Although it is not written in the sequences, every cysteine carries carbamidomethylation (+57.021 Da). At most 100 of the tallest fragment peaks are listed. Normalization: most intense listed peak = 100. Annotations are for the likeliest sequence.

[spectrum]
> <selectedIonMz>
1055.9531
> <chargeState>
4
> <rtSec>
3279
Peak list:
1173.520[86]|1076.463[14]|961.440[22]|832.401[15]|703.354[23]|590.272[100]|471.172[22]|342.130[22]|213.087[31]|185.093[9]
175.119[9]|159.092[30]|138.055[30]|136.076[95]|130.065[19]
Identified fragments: 175.119 (y(1)), 590.272 (y(5)), 703.354 (y(6)), 832.401 (y(7)), 961.440 (y(8)), 1173.520 (y(10)), 185.093 (internal PD-CO), 213.087 (internal PD), 342.130 (internal PDE), 471.172 (internal PDEE), 136.076 (imm(Y)), 159.092 (imm(W))
Candidate peptides:
1) QGDVTCVCGVGWAGDGYICGKDVDIDSYPDEELPCSAR, probability 60%
Neutral mass: 4219.783 Da

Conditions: organism=Equus caballus. Conditions of this sample: material: synovial fluid; health: osteochondrosis; extract: ProteoMiner low-abundance protein enrichment, on-bead tryptic digest. Enzyme used for proteolysis: trypsin. Spectra from Q Exactive.